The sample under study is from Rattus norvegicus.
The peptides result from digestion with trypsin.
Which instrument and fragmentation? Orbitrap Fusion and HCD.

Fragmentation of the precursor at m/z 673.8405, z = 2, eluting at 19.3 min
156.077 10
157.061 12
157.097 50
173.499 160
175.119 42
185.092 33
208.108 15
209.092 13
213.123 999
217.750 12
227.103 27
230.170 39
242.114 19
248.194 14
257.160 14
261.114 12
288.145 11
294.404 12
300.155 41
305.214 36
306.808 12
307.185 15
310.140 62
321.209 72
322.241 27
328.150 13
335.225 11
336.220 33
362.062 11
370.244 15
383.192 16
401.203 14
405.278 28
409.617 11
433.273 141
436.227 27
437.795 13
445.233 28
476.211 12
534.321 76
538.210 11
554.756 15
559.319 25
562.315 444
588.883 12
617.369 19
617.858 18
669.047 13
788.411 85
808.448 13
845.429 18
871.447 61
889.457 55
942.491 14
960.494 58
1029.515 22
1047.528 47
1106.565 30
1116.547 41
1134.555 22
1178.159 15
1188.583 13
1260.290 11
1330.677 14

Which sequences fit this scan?
1. [TMTpro]-QEPETASSPP	0.99

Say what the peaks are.
157.097 (int SP-CO); 185.092 (int SP); 209.092 (int EP-H2O); 213.123 (y2); 227.103 (int EP); 300.155 (y3); 305.214 (whole tag); 310.140 (int PET-H2O); 328.150 (int PET); 405.278 (a1); 433.273 (b1); 534.321 (a2); 562.315 (b2); 788.411 (b4); 871.447 (b5-H2O); 889.457 (b5); 942.491 (b6-H2O); 960.494 (b6); 1029.515 (b7-H2O); 1047.528 (b7); 1106.565 (a8); 1116.547 (b8-H2O); 1134.555 (b8)

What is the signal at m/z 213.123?
It is y2 at m/z 213.123: the last 2 residues (PP), charge 1+.

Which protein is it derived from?
Small ribosomal subunit protein mS23 (Mrps23, D3ZIN7), residues 168 to 177.

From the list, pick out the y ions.
y2 and y3.

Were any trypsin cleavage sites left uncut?
None.